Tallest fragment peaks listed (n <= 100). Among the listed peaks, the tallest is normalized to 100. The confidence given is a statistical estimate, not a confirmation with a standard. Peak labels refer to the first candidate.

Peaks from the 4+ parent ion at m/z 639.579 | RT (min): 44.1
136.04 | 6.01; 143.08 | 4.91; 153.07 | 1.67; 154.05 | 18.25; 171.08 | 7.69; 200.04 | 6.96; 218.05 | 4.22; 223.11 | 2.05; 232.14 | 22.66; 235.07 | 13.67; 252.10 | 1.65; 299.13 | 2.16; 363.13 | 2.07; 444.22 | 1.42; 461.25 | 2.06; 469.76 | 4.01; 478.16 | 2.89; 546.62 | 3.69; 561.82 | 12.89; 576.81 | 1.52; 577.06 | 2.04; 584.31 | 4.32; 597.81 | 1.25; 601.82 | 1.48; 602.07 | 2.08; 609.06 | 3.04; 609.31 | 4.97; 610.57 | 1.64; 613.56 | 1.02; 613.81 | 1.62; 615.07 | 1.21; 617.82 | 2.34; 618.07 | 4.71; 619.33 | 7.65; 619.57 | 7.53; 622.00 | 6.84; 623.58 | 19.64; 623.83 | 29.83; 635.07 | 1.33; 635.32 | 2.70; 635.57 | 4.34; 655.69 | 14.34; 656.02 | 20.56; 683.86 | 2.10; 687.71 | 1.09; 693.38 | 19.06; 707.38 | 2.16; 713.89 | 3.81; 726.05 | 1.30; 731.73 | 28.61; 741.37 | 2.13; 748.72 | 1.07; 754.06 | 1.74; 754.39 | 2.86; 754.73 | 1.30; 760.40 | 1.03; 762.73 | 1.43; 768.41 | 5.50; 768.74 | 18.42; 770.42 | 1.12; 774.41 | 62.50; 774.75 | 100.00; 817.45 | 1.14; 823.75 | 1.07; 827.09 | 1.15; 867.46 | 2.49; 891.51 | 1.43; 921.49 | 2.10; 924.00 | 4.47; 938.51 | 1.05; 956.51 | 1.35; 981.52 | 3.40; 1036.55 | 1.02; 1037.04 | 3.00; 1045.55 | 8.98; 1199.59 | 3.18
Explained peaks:
171.08,b2-CH4SO
232.14,y2
235.07,b2
299.13,b3-CH4SO
363.13,b3
444.22,y4
461.25,y8-NH3++
469.76,y8++
478.16,b4
546.62,y14+++
561.82,y10++
584.31,y15+++
617.82,y21++++
618.07,y21++++ iso1
622.00,y16+++
623.58,precursor-CH4SO++++
623.83,precursor-CH4SO++++ iso1
635.07,precursor-H2O++++
635.32,precursor-NH3++++
635.57,precursor-NH3++++ iso1
655.69,y17+++
656.02,y17+++ iso1
683.86,y12++
693.38,y18+++
707.38,int(PLQRPD)
731.73,y19+++
741.37,y13++
774.41,y20+++
774.75,y20+++ iso1
867.46,y15-NH3++
921.49,y8-NH3
Match: SM[Oxidation]QDLTLIRDEDALPLQRPDGR [99%]
Mods: oxidation on M2; Molecular formula: C106H179N33O38S; Calculated mass: 2554.2809 Da; Intensity explained: 72%; Backbone bonds with an ion: 14 of 21; Protein match: Receptor expression-enhancing protein 2 (REEP2, Q9BRK0); Organism: Homo sapiens; Measured neutral mass: 2554.287 Da; Residues whose order the peaks leave open: E11-D12, A13-L14, P15-R18, P19-D20, G21-R22

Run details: Source organism: Homo sapiens. Fragmentation type: HCD.